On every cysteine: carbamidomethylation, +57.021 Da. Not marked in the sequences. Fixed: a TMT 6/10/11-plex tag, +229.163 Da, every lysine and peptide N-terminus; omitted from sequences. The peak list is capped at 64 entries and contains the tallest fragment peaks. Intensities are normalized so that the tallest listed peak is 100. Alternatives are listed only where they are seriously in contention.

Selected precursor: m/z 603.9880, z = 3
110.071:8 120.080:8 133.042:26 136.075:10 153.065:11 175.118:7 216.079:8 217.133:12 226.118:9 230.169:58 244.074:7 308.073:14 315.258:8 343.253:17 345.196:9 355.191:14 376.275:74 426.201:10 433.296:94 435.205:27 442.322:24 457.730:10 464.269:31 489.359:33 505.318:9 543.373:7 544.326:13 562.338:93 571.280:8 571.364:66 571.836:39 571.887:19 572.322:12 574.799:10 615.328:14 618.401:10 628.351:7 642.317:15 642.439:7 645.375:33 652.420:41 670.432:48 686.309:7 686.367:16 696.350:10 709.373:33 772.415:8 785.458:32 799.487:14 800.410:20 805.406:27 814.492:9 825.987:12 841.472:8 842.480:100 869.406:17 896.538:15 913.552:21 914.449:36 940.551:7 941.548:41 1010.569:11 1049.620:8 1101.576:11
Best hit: IVEVN(deam)GVCM(ox)EGK (99%)
Explained intensity: 66%
Bonds covered: 11 of 11
From protein: Na(+)/H(+) exchange regulatory cofactor NHE-RF (SLC9A3R1, A0ABI8AF27)
Location: 206-217
Protein's organism: Felis catus
Order not shown by the fragments: none
Assignments: y1 (376.275) | y2 (433.296) | y3 (562.338) | y4 (709.373) | y4++ (355.191) | y5 (869.406) | y5++ (435.205) | b1 (343.253) | b2 (442.322) | b3 (571.364) | b4 (670.432) | b5 (785.458) | b6 (842.480) | b7 (941.548) | b8 (1101.576) | y3-H2O (544.326) | y4-CH4SO (645.375) | y5-CH4SO (805.406) | y5-H2O++ (426.201) | b4-H2O (652.420) | a1 (315.258) | a3 (543.373) | a4 (642.439) | a7 (913.552) | internal CM(ox) (308.073) | imm C(cam) (133.042) | tag ion (230.169)

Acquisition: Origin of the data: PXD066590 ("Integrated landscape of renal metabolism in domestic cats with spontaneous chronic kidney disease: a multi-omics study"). Taxonomy: Felis catus. Experimental condition: material: kidney cortex. Digestion of the proteins employed trypsin. The instrument used was Orbitrap Fusion Lumos.